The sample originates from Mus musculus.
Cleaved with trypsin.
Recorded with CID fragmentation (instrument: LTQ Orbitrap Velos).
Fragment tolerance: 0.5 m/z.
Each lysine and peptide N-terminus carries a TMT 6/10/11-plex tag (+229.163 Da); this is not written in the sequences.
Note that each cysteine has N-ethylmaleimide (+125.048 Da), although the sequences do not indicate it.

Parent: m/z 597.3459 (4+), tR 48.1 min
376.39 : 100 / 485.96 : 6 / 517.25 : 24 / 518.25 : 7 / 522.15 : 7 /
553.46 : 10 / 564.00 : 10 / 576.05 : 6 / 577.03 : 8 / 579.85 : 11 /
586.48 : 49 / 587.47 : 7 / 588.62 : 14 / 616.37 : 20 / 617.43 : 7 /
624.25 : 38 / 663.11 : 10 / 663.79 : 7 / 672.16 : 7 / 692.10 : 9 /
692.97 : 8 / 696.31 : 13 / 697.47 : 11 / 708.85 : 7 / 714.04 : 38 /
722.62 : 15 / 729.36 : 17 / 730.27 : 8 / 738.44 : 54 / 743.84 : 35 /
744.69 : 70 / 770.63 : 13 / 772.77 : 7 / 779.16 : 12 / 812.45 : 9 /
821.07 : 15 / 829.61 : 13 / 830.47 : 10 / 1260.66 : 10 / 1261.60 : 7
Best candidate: ATDVLTITTDRCPLKR 0.99
Modifications: only the fixed ones
Chemical formula: C98[13C]8H182N26[15N]2O31S
Calculated mass: 2385.3456 Da
Share of listed intensity explained: 40%
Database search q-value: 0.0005
Protein match: Small ribosomal subunit protein mS35 (Mrps35, Q8BJZ4)
Organism: Mus musculus
Observed mass: 2385.354 Da
Fragment annotation:
376.39 : 100 ? / 485.96 : 6 y5^2+ / 517.25 : 24 b3 / 518.25 : 7 b3 isotope / 522.15 : 7 ? /
553.46 : 10 y11^3+ / 564.00 : 10 y6^2+ / 576.05 : 6 ? / 577.03 : 8 ? / 579.85 : 11 ? /
586.48 : 49 ? / 587.47 : 7 ? / 588.62 : 14 ? / 616.37 : 20 b4 / 617.43 : 7 b4 isotope /
624.25 : 38 y13^3+ / 663.11 : 10 ? / 663.79 : 7 ? / 672.16 : 7 y8^2+ / 692.10 : 9 ? /
692.97 : 8 ? / 696.31 : 13 y15^3+ / 697.47 : 11 ? / 708.85 : 7 b11^2+ / 714.04 : 38 ? /
722.62 : 15 y9^2+ / 729.36 : 17 b5 / 730.27 : 8 b5 isotope / 738.44 : 54 b15^3+ / 743.84 : 35 ? /
744.69 : 70 ? / 770.63 : 13 ? / 772.77 : 7 ? / 779.16 : 12 y10^2+ / 812.45 : 9 b6-H2O /
821.07 : 15 ? / 829.61 : 13 y11^2+ / 830.47 : 10 ? / 1260.66 : 10 b10 / 1261.60 : 7 b10 isotope